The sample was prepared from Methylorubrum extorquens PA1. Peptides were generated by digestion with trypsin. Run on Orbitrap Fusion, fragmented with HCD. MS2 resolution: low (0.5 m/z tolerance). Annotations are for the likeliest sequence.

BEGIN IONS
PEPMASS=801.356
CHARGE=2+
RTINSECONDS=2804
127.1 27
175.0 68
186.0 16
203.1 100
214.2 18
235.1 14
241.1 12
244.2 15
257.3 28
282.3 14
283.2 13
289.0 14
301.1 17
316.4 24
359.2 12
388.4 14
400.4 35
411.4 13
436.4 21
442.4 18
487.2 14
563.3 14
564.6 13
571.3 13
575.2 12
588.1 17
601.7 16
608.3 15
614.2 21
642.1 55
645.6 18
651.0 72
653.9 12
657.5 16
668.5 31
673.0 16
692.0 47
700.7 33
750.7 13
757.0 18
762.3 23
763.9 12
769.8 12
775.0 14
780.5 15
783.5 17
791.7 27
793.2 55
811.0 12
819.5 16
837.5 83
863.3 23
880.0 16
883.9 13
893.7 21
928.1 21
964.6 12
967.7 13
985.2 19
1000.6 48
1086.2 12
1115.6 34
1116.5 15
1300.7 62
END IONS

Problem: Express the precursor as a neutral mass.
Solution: By the relation M = (m/z − 1.00728) × 2, M is 1600.697 Da.

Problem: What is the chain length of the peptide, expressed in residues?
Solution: Residue count: 15.

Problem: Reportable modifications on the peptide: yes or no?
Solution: None.

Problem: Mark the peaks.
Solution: [(436.4, "y3"), (564.6, "y4"), (780.5, "y6"), (837.5, "y7"), (1000.6, "y8"), (1115.6, "y9"), (1300.7, "y12"), (651.0, "y12^2"), (700.7, "y13^2"), (203.1, "b2"), (359.2, "b4"), (487.2, "b6"), (819.5, "y7-H2O"), (642.1, "y12-H2O^2"), (388.4, "a5"), (175.0, "y1 or a2"), (1116.5, "y9 isotope")]

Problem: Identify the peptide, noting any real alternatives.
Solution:
* AMVGGADYGESQFNR 99%

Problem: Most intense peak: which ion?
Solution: m/z: 203.1 | Ion: b2 | Description: the first 2 residues (AM), charge 1+

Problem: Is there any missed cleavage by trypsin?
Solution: Zero.